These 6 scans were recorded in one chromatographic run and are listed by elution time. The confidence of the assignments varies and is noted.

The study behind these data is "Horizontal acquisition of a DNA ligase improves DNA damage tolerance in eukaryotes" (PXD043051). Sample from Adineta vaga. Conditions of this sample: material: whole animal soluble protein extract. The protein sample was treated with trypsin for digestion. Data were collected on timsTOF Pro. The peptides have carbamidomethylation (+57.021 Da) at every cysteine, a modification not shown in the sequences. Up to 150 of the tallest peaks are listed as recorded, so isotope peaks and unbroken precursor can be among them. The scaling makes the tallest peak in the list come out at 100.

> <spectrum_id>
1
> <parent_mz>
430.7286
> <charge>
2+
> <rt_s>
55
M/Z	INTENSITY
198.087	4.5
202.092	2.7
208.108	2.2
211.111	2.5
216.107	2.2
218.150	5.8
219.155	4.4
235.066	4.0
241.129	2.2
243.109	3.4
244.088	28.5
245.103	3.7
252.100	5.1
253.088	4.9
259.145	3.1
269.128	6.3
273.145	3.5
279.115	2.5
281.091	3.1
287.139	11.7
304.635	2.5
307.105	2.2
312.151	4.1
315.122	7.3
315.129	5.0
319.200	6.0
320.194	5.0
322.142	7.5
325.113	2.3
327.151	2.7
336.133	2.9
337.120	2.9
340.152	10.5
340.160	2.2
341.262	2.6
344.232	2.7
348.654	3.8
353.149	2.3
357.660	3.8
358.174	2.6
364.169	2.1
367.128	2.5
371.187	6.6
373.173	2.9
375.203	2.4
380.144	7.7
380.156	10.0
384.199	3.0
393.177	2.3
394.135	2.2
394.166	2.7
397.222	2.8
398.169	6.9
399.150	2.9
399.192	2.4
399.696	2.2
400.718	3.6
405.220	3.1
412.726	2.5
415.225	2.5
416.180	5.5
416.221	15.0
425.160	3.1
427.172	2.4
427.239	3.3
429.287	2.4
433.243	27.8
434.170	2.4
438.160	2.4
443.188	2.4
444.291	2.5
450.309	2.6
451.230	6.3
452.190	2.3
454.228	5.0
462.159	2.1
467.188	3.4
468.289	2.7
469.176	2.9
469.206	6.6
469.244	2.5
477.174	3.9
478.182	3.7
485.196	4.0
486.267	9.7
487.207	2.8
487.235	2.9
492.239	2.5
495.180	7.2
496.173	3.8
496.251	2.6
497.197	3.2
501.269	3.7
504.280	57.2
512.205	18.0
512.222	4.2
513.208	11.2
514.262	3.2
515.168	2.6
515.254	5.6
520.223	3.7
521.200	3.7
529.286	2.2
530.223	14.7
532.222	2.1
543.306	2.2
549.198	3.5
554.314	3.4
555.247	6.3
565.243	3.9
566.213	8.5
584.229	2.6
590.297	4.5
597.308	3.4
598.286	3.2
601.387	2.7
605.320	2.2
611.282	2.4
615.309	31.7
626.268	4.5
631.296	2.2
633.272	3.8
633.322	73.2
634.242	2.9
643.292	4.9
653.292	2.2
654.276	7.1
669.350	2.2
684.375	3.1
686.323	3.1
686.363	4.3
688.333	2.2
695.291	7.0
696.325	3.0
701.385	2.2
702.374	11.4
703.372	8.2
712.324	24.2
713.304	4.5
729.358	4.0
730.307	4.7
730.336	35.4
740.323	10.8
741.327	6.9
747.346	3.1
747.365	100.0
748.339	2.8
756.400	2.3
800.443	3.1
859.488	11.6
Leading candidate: LNEANTAK
Confidence in the match: 0.98
Other contenders: n/a
Mods: none
Molecular formula: C35H61N11O14
Precursor mass error: +3.1 ppm
Peaks accounted for: 211.11 (b2-NH3), 218.15 (y2), 315.13 (int(NEA)), 319.20 (y3), 340.15 (b3-NH3), 358.17 (int(ANTA)), 415.23 (y4-H2O), 416.18 (int(EANT)), 416.22 (y4-NH3), 433.24 (y4), 486.27 (y5-H2O), 504.28 (y5), 615.31 (y6-H2O), 633.32 (y6), 696.33 (b7-H2O), 729.36 (y7-H2O), 730.34 (y7-NH3), 747.37 (y7)

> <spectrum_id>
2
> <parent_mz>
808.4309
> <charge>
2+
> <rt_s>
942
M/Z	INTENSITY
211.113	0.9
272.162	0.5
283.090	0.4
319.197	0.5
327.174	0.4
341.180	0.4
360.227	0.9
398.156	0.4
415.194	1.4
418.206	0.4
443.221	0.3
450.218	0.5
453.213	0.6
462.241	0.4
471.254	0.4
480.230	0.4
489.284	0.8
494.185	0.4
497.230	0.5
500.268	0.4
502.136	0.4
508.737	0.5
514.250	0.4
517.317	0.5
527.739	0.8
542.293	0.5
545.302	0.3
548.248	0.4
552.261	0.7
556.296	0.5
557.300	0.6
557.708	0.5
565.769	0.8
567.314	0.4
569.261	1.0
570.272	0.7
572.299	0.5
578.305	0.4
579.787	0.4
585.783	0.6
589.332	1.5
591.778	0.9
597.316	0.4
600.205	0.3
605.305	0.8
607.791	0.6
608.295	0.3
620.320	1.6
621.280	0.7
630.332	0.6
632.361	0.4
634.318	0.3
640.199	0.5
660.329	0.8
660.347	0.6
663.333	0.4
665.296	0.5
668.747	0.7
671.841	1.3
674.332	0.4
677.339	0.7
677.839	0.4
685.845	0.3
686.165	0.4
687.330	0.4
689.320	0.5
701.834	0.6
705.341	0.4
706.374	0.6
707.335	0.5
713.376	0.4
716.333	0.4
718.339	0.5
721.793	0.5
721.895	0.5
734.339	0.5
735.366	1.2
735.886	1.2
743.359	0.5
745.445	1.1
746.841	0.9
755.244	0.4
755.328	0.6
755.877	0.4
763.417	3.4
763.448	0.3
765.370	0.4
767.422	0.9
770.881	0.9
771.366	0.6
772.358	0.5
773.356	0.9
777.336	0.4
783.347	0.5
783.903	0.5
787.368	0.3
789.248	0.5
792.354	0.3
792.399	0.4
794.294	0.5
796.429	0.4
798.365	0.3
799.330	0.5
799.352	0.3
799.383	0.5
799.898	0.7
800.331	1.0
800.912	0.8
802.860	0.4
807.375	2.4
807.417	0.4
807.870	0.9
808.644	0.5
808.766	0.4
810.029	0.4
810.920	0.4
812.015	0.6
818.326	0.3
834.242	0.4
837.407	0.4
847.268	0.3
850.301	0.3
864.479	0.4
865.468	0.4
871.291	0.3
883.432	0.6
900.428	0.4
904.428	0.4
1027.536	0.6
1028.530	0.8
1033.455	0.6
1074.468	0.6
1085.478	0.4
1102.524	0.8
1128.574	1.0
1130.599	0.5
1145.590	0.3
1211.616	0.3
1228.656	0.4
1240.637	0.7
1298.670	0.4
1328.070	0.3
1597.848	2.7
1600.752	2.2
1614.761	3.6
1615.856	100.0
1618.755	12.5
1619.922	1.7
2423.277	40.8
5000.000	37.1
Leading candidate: RPAQGGPVTYTQNVK
Confidence in the match: 0.60
Other contenders: none of these, 0.40
Peaks accounted for: 360.23 (y3), 471.25 (y4-NH3), 572.30 (y5-NH3), 589.33 (y5), 620.32 (b12-NH3++), 677.34 (b13-NH3++), 677.84 (b13-NH3++ isotope), 685.85 (b13++), 735.37 (b14++), 763.42 (b8), 864.48 (b9), 1027.54 (b10), 1028.53 (b10 isotope), 1128.57 (b11), 1145.59 (y11-H2O), 1615.86 (p)

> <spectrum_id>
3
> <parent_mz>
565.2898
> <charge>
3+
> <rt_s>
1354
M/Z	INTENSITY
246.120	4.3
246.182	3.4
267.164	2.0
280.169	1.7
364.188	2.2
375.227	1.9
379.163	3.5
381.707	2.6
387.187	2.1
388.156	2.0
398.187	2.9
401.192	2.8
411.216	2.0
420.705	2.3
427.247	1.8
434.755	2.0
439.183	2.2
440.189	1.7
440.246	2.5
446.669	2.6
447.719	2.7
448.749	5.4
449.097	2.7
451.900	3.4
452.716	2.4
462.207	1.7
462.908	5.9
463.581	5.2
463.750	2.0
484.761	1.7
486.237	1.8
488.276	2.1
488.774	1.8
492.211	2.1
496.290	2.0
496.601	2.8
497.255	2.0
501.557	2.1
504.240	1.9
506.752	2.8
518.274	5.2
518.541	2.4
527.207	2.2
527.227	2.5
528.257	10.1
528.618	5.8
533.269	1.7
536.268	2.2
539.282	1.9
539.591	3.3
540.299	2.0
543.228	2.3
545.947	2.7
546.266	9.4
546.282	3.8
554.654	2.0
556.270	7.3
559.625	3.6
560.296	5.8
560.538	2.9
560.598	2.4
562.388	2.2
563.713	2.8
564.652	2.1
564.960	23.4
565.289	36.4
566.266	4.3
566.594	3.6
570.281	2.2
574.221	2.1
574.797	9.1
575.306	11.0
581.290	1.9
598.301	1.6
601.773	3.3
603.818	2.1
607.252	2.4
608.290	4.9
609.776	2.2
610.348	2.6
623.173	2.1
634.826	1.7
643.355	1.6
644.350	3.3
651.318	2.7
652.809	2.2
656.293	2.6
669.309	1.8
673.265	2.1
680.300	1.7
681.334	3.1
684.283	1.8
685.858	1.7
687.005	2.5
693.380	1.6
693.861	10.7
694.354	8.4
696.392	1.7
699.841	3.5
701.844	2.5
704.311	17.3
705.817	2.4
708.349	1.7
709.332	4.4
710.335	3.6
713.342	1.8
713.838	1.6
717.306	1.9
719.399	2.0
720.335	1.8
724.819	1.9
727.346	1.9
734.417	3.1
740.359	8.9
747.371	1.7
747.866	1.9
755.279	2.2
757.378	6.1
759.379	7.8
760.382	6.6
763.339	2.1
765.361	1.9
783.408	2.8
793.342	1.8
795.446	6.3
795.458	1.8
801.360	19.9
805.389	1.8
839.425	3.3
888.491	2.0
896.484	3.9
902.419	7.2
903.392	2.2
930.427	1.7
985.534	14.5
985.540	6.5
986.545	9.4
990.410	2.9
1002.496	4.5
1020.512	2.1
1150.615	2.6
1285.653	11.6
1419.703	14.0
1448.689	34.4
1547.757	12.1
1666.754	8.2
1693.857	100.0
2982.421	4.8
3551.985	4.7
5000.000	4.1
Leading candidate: (-17.03)-QPVTHYPIERDEVK
Confidence in the match: 0.80
Other contenders: none of these, 0.20
Peaks accounted for: 246.18 (y2), 280.17 (a3), 375.23 (y3), 398.19 (int(HYP)), 462.91 (y11+++), 484.76 (y8-NH3++), 496.29 (int(PIER)), 518.27 (a5), 528.26 (b5-H2O), 546.27 (b5), 559.63 (p-NH3+++), 565.29 (p+++), 574.80 (y9++), 598.30 (int(PVTHY)), 634.83 (y10-NH3++), 651.32 (b11-H2O++), 681.33 (a6), 693.86 (y11++), 709.33 (b6), 710.34 (b6 isotope), 740.36 (int(PIERDE)), 757.38 (y6-H2O), 765.36 (b13-H2O++), 783.41 (y13-NH3++), 888.49 (y7), 985.53 (y8), 986.55 (y8 isotope), 1285.65 (y10), 1448.69 (b12), 1547.76 (b13), 1693.86 (p)

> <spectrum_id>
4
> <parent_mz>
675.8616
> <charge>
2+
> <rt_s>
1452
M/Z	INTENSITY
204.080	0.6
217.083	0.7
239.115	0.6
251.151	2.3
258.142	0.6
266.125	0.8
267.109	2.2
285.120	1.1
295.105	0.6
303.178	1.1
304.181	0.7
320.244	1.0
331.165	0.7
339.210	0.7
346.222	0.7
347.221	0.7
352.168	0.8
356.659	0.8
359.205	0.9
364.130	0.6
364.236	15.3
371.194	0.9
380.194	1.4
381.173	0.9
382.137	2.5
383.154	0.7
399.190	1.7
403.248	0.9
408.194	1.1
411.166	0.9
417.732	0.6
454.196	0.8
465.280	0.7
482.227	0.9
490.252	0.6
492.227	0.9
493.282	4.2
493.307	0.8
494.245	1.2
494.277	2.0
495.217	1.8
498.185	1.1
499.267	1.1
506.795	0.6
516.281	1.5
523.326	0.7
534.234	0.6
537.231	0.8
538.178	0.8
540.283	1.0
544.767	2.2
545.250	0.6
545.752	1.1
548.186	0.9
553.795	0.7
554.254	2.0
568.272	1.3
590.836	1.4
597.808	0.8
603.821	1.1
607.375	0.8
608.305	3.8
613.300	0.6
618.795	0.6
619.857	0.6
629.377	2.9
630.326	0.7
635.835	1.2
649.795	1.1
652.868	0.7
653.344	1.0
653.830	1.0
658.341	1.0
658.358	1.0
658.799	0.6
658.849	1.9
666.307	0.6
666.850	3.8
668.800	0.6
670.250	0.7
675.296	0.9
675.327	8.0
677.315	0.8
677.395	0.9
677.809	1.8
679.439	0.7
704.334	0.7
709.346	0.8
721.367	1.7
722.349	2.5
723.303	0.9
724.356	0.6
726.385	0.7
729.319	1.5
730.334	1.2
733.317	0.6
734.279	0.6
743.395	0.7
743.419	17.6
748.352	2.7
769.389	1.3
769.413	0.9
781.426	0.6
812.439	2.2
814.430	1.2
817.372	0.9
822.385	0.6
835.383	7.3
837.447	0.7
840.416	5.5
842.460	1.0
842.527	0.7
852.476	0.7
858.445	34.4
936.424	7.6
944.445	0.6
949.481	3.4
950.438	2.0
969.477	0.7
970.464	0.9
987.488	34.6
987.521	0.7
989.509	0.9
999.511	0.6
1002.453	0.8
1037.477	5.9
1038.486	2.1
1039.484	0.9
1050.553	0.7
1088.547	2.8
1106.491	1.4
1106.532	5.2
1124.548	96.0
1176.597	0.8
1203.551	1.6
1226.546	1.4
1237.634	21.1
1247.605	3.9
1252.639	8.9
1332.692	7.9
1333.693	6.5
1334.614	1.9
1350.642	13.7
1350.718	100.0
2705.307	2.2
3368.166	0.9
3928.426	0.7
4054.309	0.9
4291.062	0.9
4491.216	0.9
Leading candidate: ILDENHLNVQR
Confidence in the match: 0.45
Other contenders: ILDEHNLNVQR, 0.45
Peaks accounted for (first sequence): 303.18 (y2), 499.27 (y4-NH3), 568.27 (b5-NH3), 629.38 (y5), 666.85 (p-H2O++), 704.33 (b6-H2O), 722.35 (b6), 949.48 (b8), 1106.53 (y9-H2O), 1124.55 (y9), 1176.60 (b10), 1237.63 (y10), 1350.72 (p)

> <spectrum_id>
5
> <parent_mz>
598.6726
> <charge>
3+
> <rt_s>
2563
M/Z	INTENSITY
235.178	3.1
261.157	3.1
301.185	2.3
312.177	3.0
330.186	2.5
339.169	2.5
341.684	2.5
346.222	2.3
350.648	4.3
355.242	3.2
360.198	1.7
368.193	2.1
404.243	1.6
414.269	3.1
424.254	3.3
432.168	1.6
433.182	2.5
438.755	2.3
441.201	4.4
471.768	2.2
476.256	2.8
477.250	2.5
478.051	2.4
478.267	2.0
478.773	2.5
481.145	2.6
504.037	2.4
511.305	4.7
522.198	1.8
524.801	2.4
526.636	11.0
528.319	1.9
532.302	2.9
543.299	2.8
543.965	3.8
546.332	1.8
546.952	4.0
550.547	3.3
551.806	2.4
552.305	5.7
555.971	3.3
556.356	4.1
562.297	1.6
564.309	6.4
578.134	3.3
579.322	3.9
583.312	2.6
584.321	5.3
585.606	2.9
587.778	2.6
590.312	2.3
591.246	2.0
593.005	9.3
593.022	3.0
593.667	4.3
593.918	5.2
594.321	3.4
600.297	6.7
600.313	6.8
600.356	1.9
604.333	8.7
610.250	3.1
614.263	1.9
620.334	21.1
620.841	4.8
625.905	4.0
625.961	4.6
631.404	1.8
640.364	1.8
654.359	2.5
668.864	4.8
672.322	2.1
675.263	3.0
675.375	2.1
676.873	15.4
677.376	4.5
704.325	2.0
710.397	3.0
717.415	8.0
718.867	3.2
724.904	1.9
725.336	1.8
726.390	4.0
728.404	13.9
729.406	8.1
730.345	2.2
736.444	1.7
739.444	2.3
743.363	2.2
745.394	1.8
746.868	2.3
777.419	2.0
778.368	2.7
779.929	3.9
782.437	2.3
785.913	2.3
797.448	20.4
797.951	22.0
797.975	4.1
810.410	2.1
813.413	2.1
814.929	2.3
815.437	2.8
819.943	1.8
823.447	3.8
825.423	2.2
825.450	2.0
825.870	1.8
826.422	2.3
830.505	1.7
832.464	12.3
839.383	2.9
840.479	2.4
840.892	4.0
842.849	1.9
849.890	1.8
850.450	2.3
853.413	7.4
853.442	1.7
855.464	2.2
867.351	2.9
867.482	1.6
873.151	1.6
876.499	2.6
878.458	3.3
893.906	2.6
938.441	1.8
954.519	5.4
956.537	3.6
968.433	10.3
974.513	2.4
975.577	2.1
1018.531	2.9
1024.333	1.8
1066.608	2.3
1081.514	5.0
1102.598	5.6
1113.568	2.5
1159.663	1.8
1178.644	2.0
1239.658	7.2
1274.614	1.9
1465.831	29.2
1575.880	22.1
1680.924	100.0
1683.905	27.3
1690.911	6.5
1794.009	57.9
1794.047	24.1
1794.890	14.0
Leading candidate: LSQLIHFINEQRPAK
Confidence in the match: 0.90
Other contenders: n/a
Mods: none
Molecular formula: C81H132N24O22
Precursor mass error: +0.7 ppm
Peaks accounted for: 301.19 (a3), 424.25 (b4-H2O), 478.27 (y8++), 511.31 (int(LIHF)), 524.80 (b9-H2O++), 543.30 (y9-NH3++), 551.81 (y9++), 593.01 (p-NH3+++), 620.33 (y10++), 620.84 (y10++ isotope), 675.38 (b6-NH3), 676.87 (y11++), 677.38 (y11++ isotope), 710.40 (y6-H2O), 724.90 (y12-NH3++), 728.40 (y6), 729.41 (y6 isotope), 779.93 (b13-H2O++), 797.45 (y13++), 797.95 (y13++ isotope), 815.44 (b14-H2O++), 825.42 (y7-NH3), 826.42 (y7-NH3 isotope), 832.46 (y14-NH3++), 1066.61 (b9), 1102.60 (y9), 1239.66 (y10), 1465.83 (y12), 1575.88 (y13-H2O), 1680.92 (y14), 1794.01 (p)

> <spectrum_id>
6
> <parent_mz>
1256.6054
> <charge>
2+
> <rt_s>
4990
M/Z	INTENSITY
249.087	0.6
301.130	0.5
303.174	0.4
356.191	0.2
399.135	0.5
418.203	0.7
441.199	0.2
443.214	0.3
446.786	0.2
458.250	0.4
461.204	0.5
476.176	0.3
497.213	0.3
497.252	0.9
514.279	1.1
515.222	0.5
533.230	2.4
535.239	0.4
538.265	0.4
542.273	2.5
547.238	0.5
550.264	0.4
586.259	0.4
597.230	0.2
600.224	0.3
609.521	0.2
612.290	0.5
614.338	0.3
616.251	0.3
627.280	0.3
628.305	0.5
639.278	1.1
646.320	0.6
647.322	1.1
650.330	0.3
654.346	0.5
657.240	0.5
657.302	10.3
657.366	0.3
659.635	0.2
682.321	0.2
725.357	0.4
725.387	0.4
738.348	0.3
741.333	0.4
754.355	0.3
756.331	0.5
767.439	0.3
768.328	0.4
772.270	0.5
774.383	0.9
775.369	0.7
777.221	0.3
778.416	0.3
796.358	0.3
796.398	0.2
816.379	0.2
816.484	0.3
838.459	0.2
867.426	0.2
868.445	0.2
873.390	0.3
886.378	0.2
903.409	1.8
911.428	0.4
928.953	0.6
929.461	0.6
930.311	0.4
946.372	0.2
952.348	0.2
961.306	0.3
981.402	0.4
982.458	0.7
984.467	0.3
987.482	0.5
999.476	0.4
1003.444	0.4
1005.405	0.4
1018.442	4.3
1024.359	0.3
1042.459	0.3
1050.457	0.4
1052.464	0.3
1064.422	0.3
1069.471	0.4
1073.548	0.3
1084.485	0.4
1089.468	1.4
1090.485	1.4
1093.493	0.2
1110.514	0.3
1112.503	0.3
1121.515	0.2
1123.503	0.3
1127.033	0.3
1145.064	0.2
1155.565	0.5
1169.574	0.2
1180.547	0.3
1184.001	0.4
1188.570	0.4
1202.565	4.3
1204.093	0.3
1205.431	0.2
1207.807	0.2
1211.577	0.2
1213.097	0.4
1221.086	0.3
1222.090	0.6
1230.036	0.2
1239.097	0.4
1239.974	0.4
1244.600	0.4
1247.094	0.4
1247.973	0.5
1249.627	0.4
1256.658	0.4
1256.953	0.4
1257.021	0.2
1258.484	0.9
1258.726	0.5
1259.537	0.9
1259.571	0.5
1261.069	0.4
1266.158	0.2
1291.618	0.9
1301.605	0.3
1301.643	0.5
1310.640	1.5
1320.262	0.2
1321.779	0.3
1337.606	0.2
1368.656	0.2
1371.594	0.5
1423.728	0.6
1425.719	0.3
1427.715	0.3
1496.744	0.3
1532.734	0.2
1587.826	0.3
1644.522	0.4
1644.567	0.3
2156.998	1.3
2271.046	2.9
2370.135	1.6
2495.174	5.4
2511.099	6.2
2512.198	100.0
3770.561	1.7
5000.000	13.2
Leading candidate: AAVNWDPVDQTVLADEQIDEAGR
Confidence in the match: 0.40
Other contenders: AAVNWDPVDQTLVADEQIDEAGR, 0.20; none of these, 0.40
Peaks accounted for (first sequence): 303.17 (y3), 356.19 (b4), 514.28 (a5), 542.27 (b5), 547.24 (y5), 639.28 (b6-H2O), 657.30 (b6), 754.36 (b7), 1127.03 (y20-H2O++), 1180.55 (b11-NH3), 1221.09 (y22++), 2157.00 (y19), 2271.05 (y20), 2370.14 (y21), 2512.20 (p)